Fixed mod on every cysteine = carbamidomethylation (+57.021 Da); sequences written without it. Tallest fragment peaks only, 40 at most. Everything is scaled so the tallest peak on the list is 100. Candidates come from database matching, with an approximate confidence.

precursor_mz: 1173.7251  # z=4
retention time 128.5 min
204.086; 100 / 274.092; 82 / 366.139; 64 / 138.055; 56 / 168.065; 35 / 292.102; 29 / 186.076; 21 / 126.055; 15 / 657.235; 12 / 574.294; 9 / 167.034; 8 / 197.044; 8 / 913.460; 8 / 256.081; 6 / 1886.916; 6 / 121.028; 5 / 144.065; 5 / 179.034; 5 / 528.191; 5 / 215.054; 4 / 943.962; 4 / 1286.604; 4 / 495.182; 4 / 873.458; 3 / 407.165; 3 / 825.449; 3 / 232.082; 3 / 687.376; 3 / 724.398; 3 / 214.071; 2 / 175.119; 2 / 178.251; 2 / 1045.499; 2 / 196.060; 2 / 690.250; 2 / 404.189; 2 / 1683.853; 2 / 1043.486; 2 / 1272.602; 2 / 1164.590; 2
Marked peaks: 138.055 -> ox HexNAc fragment, 144.065 -> ox HexNAc fragment, 168.065 -> ox HexNAc-2H2O, 175.119 -> y1, 186.076 -> ox HexNAc-H2O, 204.086 -> ox HexNAc, 274.092 -> ox NeuAc-H2O, 292.102 -> ox NeuAc, 366.139 -> ox HexHexNAc, 528.191 -> ox Hex2HexNAc, 657.235 -> ox HexHexNAcNeuAc, 943.962 -> Y1^2, 1043.486 -> y8, 1045.499 -> Y2^2, 1272.602 -> y10, 1683.853 -> Y0, 1886.916 -> Y1
Peptide matches:
1) LAN[Glycan:HexNAc5Hex6Fuc1NeuAc3]LTQGEDQYYLR as its M+1 isotope (prob. 90%)
Calculated mass: 4689.8844 Da
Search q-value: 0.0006
Precursor neutral mass: 4690.871 Da (M+1 peak)

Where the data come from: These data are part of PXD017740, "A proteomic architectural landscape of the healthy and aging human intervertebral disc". Sample source (organism): Homo sapiens. The sample: material: intervertebral disc; extract: 4M guanidine hydrochloride extract, tryptic peptides; fraction: high pH reversed-phase fraction 2. The protease here was trypsin. Acquisition details: instrument Orbitrap Fusion Lumos, fragmentation HCD.